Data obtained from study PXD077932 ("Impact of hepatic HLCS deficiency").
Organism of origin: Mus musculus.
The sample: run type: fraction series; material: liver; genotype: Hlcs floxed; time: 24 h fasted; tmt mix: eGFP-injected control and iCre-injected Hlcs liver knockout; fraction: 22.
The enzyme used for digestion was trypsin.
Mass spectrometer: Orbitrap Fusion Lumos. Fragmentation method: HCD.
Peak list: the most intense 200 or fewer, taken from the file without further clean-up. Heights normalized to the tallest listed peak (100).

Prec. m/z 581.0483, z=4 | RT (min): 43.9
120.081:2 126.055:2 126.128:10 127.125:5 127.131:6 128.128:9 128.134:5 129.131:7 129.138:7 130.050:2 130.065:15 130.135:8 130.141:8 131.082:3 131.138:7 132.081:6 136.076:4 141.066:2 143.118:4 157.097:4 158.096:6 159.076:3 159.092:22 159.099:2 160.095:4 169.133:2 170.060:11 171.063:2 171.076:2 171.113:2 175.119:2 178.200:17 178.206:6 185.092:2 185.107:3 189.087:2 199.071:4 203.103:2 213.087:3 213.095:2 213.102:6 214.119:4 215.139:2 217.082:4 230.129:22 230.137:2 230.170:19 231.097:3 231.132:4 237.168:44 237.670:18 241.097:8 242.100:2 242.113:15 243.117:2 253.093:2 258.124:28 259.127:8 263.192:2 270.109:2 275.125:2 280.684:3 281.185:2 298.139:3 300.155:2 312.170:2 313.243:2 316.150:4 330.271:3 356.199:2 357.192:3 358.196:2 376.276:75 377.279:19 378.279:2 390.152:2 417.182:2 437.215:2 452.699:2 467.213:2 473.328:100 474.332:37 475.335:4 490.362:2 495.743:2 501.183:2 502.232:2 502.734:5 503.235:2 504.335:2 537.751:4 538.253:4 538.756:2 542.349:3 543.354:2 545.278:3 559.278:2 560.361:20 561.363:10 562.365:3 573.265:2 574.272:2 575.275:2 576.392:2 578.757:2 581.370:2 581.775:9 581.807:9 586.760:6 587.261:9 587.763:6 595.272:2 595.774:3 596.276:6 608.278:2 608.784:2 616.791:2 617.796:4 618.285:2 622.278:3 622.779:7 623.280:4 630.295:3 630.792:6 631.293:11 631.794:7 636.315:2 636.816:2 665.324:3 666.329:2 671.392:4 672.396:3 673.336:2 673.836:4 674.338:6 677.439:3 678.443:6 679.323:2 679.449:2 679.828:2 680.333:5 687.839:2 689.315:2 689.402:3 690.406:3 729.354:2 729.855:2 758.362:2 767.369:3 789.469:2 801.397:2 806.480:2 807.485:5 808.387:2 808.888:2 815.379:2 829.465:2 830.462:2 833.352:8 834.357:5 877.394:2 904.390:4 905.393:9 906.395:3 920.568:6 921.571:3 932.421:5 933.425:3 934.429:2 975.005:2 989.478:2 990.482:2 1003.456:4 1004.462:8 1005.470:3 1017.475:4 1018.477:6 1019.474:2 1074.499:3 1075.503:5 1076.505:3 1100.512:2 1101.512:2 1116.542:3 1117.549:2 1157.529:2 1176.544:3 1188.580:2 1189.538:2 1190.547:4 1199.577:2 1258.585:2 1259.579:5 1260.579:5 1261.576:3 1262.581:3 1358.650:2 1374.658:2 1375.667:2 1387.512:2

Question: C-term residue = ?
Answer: It is lysine (K).

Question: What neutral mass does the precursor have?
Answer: 2320.164 Da, the result of (m/z minus 1.00728) times 4.

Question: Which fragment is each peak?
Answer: 376.276 y1 +K(tmt), 473.328 y2 +P, 237.168 y2++, 560.361 y3 +S, 280.684 y3++, 689.402 y4 +E, 258.124 b2 +WA, 357.192 b3 +V, 573.265 b5 +SE, 1189.538 b10, 595.272 b10++, 630.792 b11++ +A, 542.349 y3-H2O, 671.392 y4-H2O, 829.465 y6-H2O, 586.760 b10-NH3++, 622.278 b11-NH3++, 230.129 a2, 131.082 int(TG-CO), 141.066 int(TG-H2O), 143.118 int(AV-CO), 157.097 int(SP-CO), 159.076 int(TG), 171.113 int(AV), 185.092 int(SP), 189.087 int(SE-CO), 199.071 int(SE-H2O), 203.103 int(TE-CO), 213.087 int(TE-H2O), 215.139 int(IT), 217.082 int(SE), 231.097 int(TE), 253.093 int(HD), 275.125 int(HH), 298.139 int(VSE-H2O), 300.155 int(DAI), 316.150 int(VSE), 390.152 int(HHD), 437.215 int(HDAI), 159.092 imm. W, 230.170 whole tag, 126.128 reporter, 127.125 reporter, 127.131 reporter, 128.128 reporter, 128.134 reporter, 129.131 reporter, 129.138 reporter, 130.135 reporter, 130.141 reporter, 131.138 reporter, 160.095 imm. W 13C, 237.670 y2++ 13C, 259.127 b2 13C, 281.185 y3++ 13C, 358.196 b3 13C, 377.279 y1 13C, 378.279 y1 13C2, 474.332 y2 13C, 475.335 y2 13C2, 543.354 y3-H2O 13C, 561.363 y3 13C, 562.365 y3 13C2, 587.261 b10-NH3++ 13C, 587.763 b10-NH3++ 13C2, 595.774 b10++ 13C, 672.396 y4-H2O 13C, 690.406 y4 13C, 830.462 y6-H2O 13C

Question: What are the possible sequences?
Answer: WAVSEVQHHDAITGTESPK(tmt)
Posterior probability: 99%

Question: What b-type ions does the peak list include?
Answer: b2, b3, b5, b10 and b11.

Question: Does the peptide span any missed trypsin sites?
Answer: Missed cleavages: none.